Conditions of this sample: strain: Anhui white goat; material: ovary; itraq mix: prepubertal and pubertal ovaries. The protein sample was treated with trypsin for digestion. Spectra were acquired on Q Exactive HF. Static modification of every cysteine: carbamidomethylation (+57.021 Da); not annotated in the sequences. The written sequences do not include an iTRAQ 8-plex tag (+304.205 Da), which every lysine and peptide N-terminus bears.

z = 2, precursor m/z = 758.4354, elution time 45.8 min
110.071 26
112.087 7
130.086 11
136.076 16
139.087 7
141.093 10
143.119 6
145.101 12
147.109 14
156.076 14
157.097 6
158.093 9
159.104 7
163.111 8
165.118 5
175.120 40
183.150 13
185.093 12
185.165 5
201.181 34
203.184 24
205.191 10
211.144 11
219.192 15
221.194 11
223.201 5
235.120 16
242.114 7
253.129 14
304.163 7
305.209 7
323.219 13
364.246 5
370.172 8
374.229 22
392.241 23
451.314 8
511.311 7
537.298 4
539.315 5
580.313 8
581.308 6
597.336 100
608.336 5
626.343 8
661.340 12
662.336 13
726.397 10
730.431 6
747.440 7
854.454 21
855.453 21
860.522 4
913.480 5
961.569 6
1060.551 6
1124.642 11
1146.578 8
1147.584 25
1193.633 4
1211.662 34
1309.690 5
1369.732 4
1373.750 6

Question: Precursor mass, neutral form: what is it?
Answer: From (m/z − 1.00728) × 2 we get 1514.856 Da.

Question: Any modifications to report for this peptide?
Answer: No, none.

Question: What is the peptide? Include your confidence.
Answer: {"SYTITLTSLGR": "99%"}

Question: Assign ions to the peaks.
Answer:
* 112.09 = R-NH3 immonium
* 136.08 = Y immonium
* 158.09 = y1-NH3
* 175.12 = y1
* 364.25 = a1
* 392.24 = b1
* 537.30 = b2-H2O
* 747.44 = y7
* 860.52 = y8
* 961.57 = y9
* 1124.64 = y10